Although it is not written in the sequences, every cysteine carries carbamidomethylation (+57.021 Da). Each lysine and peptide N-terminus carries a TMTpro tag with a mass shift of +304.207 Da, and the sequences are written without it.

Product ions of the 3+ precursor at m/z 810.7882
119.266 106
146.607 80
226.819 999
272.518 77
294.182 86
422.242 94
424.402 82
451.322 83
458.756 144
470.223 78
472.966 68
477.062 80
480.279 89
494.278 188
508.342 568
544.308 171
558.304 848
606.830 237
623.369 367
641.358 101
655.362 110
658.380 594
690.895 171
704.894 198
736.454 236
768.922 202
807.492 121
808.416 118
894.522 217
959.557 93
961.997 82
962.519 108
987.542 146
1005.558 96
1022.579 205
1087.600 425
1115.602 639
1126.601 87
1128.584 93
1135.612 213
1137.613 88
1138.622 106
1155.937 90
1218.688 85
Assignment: RFNHGAQPPVQSALDGK
Est. probability: 0.99
Next best: none in contention
Modifications: only the fixed ones
Error: +0.1 ppm
Matched intensity: 60%
Bonds covered: 12 of 16
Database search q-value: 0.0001
Measured neutral mass: 2429.343 Da
Order not shown by the fragments: R1-G5
Fragment matches: 294.182 [PPV internal] | 422.242 [QPPV internal] | 451.322 [y1] | 458.756 [b5 2+] | 494.278 [b6 2+] | 508.342 [y2] | 558.304 [b7 2+] | 606.830 [b8 2+] | 623.369 [y3] | 655.362 [b9 2+] | 658.380 [y10 2+] | 704.894 [b10 2+] | 736.454 [y4] | 768.922 [b11 2+] | 807.492 [y5] | 894.522 [y6] | 987.542 [b6] | 1005.558 [y7-NH3] | 1022.579 [y7] | 1115.602 [b7] | 1218.688 [y9]

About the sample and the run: Protein cleavage by trypsin. For these measurements the instrument was Orbitrap Fusion Lumos.